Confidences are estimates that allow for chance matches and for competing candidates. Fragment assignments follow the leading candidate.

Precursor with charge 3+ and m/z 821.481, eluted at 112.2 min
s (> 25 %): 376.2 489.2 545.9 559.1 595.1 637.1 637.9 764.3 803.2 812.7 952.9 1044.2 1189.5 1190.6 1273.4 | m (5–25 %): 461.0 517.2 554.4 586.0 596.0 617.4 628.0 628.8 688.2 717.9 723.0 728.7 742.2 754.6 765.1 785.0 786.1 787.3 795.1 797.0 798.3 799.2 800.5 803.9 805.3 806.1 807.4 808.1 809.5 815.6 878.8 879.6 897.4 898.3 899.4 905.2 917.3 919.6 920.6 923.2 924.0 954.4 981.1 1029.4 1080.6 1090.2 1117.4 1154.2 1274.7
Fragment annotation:
376.2  y1 +K[TMT6plex]
489.2  y2 +I
617.4  y3 +Q
688.2  y4 +A
917.3  y6 +TQ
1273.4  y10
637.1  y10²⁺
807.4  b5
1189.5  b9
595.1  b9²⁺
923.2  b16²⁺
1044.2  b18²⁺ +QI
798.3  y5-H2O
728.7  b12-H2O²⁺
764.3  b13-H2O²⁺
1190.6  b9 13C
Interpretation: [TMT6plex]-TALYELLGVPSTATQAQIK[TMT6plex]
ID confidence: 99%
Mods: a TMT 6/10/11-plex tag on the N-terminus and a TMT 6/10/11-plex tag on K19 | Share of listed intensity explained: 41% | Cleavages seen: 7 of 18 | Species: Mus musculus | Measured neutral mass: 2461.421 Da | Order not shown by the fragments: T1-E5, L6-V9, P10-A13, T14-Q15

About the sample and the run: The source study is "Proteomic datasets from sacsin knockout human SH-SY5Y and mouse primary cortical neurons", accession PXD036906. Species sampled: Mus musculus. Proteins were proteolysed with trypsin. Dissociation method: CID. MS2 resolution: low (0.5 m/z tolerance).